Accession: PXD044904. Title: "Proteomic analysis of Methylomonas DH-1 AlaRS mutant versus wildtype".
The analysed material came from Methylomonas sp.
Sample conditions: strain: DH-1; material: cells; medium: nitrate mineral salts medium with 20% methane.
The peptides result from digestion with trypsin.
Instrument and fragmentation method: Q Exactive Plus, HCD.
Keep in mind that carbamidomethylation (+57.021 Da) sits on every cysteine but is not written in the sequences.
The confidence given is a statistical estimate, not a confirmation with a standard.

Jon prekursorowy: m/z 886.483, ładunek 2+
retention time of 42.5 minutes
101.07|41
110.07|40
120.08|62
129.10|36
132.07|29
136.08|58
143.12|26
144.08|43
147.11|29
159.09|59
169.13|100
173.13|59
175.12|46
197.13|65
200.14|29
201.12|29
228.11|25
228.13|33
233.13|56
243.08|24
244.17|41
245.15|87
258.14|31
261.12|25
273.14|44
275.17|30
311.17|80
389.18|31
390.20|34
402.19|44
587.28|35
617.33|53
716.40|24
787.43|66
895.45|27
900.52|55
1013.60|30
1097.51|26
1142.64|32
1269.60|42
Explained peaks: 147.11 [y1], 275.17 [y2], 390.20 [y3], 617.33 [y5], 716.40 [y6], 787.43 [y7], 900.52 [y8], 1013.60 [y9], 1142.64 [y10], 129.10 [y1-H2O], 258.14 [y2-NH3], 311.17 [internal PVN], 587.28 [internal PVNFE], 101.07 [imm. Q], 120.08 [imm. F]
Candidate: TAPVNFEIIAVNLDQK
Reliability: 99%
Monoisotopic mass: 1770.9516 Da; Bonds covered: 9 of 15; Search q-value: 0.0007; Protein match: tRNA-cytidine(32) 2-sulfurtransferase (ttcA, A0A291IL22); Protein positions: 62-77; Measured neutral mass: 1770.951 Da; Order not shown by the fragments: T1-F6, N12-L13